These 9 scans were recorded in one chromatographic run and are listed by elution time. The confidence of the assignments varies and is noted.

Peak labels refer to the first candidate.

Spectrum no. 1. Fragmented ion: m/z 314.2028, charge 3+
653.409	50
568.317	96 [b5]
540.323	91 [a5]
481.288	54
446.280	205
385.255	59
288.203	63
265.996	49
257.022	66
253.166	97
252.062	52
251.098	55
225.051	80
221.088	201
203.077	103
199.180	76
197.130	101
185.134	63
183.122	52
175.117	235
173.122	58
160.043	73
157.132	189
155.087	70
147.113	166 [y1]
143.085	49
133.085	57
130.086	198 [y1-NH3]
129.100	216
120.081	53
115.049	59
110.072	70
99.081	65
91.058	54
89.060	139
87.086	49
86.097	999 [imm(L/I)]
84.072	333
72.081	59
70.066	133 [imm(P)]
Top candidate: KRPADLIK
Est. probability: 70%

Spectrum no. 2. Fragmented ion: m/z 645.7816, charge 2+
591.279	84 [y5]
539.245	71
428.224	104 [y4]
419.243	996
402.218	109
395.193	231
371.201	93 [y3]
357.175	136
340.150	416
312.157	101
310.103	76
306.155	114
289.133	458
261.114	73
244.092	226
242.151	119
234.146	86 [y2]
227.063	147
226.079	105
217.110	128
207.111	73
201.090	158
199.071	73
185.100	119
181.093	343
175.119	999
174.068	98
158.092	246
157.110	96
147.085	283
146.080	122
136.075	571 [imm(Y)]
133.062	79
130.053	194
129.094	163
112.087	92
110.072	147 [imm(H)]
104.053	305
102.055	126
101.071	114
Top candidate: YC(cam)SAFAYGHSK
Est. probability: 90%
Molecular formula: C58H79N15O17S | Bonds covered: 4 of 10 | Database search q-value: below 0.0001 | Organism: Mus musculus

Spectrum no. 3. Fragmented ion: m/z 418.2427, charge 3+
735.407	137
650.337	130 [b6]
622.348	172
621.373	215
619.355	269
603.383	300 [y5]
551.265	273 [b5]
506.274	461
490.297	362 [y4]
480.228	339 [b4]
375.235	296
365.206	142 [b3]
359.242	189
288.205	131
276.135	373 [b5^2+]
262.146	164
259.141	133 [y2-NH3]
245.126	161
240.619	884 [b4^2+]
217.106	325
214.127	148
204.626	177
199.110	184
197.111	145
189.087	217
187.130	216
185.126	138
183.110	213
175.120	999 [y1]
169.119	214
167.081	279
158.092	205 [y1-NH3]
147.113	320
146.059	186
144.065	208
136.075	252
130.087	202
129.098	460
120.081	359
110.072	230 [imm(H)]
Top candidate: RAHDAVLTLTR
Est. probability: 99%
Molecular formula: C53H93N19O16 | Bonds covered: 6 of 10 | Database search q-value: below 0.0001 | Organism: Mus musculus

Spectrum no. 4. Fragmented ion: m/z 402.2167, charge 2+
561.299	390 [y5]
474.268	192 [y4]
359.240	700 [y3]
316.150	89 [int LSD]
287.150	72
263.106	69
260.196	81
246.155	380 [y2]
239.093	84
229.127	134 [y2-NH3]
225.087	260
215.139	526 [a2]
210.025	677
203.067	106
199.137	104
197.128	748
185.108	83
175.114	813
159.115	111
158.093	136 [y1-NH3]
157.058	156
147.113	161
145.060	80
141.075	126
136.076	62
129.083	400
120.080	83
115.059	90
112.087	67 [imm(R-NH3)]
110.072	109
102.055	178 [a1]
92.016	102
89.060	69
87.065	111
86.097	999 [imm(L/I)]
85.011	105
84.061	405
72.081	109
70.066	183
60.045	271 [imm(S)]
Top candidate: ELSDIAR
Est. probability: 85%
Molecular formula: C33H58N10O13 | Bonds covered: 4 of 6

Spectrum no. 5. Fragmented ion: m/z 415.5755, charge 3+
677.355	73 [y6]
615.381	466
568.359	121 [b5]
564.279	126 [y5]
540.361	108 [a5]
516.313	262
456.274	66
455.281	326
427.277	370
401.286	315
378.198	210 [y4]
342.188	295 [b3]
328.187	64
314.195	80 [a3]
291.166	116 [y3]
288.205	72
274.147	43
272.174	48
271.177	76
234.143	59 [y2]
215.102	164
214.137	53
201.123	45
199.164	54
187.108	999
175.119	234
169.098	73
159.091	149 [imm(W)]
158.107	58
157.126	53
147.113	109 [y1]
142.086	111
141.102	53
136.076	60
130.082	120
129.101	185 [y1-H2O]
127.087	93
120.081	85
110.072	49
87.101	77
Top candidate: RGQILLWSGSK
Est. probability: 99%
Molecular formula: C56H93N17O15 | Bonds covered: 7 of 10 | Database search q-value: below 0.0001 | Organism: Mus musculus

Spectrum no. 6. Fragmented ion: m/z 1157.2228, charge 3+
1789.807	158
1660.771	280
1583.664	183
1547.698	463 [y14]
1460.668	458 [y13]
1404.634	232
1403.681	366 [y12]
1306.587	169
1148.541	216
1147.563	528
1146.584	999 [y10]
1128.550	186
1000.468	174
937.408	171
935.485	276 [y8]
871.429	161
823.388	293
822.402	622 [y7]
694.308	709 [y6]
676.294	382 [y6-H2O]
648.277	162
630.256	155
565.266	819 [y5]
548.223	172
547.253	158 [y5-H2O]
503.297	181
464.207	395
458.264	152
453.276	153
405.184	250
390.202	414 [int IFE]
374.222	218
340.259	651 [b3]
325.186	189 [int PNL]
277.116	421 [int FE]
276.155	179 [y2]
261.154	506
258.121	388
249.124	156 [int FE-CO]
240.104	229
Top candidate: IIIFEQENFQGHSHELSGPC(cam)PNLKETGMEK
Est. probability: 90%
Molecular formula: C151H233N41O49S2 | Bonds covered: 10 of 29 | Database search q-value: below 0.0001 | Organism: Mus musculus

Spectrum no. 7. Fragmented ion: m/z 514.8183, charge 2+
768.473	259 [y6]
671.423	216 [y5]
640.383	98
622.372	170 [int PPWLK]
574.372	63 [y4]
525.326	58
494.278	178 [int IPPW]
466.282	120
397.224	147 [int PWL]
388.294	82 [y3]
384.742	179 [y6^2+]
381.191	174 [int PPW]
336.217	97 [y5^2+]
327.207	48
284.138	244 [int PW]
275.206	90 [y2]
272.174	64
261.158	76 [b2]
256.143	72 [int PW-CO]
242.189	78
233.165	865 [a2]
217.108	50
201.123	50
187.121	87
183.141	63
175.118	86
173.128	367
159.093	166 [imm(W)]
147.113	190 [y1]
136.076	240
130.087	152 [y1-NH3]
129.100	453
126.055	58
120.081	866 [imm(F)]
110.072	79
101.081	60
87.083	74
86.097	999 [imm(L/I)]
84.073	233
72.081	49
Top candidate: FIPPWLKK
Est. probability: 99%
Molecular formula: C54H81N11O9 | Bonds covered: 6 of 7 | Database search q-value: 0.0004 | Organism: Mus musculus

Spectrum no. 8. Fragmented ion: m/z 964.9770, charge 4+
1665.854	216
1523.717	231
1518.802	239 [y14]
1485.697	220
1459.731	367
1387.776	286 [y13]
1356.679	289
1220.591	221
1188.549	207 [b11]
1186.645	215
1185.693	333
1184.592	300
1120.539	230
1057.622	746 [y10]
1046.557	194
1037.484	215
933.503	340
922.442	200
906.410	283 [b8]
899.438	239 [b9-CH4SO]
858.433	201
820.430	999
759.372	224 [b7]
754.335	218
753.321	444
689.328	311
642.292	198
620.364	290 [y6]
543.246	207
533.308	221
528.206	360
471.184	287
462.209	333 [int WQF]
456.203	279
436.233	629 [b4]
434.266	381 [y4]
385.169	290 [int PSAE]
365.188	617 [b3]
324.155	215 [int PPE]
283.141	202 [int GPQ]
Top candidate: VQHAPPEM(ox)GPQPSAEASWQFFMSDKPLNLSVSLSK
Est. probability: 90%
Molecular formula: C172H262N44O53S2 | Bonds covered: 10 of 34 | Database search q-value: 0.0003 | Organism: Mus musculus

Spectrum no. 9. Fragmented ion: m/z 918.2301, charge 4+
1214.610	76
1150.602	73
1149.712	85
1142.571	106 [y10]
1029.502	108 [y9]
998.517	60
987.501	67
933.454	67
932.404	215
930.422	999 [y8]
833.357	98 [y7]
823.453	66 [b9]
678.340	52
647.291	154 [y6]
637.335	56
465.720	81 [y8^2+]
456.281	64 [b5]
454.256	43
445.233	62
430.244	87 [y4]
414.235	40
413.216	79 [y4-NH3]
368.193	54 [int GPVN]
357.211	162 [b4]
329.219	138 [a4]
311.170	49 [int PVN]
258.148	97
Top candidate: VSGLVGPVNPAAC(cam)RPAELLAQEAGVALVPWGC(cam)PGTR
Est. probability: 90%
Molecular formula: C161H261N47O47S2 | Bonds covered: 9 of 35 | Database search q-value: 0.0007 | Organism: Mus musculus

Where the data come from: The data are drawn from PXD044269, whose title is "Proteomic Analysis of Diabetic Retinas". This sample is of Mus musculus origin. The sample was digested using trypsin. Run on LTQ Orbitrap Velos.